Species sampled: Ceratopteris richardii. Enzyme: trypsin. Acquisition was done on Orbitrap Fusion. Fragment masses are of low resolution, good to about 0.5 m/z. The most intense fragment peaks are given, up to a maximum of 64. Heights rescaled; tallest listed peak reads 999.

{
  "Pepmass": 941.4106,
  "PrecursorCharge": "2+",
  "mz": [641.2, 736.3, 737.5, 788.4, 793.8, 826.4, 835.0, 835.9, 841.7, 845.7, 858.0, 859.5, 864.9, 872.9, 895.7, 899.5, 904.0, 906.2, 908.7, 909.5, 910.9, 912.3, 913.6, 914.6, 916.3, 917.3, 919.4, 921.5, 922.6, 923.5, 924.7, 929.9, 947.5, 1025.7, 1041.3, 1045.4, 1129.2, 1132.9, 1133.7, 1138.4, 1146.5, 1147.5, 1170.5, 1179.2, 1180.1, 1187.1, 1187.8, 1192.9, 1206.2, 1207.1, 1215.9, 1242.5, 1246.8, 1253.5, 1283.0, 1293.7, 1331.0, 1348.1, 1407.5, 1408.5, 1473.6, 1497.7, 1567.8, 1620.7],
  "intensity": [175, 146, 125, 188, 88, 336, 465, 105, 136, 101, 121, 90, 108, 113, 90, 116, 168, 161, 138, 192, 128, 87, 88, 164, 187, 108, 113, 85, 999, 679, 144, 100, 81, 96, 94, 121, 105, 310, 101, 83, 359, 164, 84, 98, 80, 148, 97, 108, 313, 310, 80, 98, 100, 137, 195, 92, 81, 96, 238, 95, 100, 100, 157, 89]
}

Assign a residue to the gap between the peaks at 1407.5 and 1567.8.
Difference 160.3, in line with cysteine (C) with carbamidomethylation (residue mass 160.0).

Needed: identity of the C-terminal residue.
It is lysine (K).

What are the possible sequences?
NVTC[+57.0215]NFTEGAM[+15.9949]YSFPK
Probability: 99%

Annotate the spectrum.
  641.2 y5
  736.3 b6
  788.4 y6
  835.0 y14^2
  859.5 y7
  916.3 y8
  917.3 y8 M+1
  1045.4 y9
  1146.5 y10
  1147.5 y10 M+1
  1293.7 y11
  1407.5 y12
  1408.5 y12 M+1
  1473.6 b13-18
  1567.8 y13
  1620.7 b14-18

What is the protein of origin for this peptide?
Aminotransferase class I/classII large domain-containing protein (KP509_25G051100, A0A8T2RS63), residues 380 to 395.

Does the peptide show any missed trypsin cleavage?
No missed cleavages.

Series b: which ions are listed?
b6.

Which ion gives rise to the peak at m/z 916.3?
Ion: y8. m/z: 916.3. Corresponds to the last 8 residues (GAMYSFPK), charge 1+.